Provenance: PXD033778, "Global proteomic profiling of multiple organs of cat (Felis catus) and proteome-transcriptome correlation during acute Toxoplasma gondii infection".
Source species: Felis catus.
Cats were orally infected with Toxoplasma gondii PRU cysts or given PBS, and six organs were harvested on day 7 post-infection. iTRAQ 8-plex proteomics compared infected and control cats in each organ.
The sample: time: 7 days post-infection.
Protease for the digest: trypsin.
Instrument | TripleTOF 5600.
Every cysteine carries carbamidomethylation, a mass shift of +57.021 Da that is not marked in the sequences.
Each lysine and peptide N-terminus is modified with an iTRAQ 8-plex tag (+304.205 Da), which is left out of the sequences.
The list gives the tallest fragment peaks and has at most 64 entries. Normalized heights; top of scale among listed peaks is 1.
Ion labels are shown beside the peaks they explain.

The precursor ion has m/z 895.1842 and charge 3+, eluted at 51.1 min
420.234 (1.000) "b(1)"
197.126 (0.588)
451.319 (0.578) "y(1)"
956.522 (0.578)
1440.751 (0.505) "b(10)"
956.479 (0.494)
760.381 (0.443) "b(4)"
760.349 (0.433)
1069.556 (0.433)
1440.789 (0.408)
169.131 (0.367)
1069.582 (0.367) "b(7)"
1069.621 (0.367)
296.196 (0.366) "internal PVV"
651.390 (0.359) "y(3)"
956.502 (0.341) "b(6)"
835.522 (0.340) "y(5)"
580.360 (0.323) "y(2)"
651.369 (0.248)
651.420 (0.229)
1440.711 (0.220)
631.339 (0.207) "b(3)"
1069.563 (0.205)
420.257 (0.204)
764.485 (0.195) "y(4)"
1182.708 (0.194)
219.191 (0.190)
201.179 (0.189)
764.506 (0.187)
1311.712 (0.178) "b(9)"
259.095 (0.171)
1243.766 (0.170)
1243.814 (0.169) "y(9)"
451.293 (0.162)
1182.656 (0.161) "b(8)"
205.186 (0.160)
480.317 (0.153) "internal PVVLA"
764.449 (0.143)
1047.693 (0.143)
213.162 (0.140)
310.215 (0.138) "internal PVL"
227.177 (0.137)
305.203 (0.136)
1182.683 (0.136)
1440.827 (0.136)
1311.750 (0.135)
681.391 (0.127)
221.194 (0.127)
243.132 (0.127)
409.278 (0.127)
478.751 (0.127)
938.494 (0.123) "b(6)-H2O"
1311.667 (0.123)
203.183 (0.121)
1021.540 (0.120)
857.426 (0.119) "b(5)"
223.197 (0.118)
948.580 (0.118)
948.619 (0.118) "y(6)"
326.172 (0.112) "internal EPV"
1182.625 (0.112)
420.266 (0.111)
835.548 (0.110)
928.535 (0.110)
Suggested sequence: DPNEPVLLEEPVVLALAEK (very high, 99%)
Chemical formula: C108[13C]14H203N27[15N]2O37
Monoisotopic mass: 2682.5305 Da
Matched intensity: 41%
Cleavages seen: 15 of 18
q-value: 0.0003
From protein: Aldo-keto reductase family 1 member A1 (AKR1A1, A0ABI8A098)
Position in protein: 228-246
Protein's organism: Felis catus
Observed mass: 2682.531 Da
Stretches of unproven order: P2-N3, P11-V13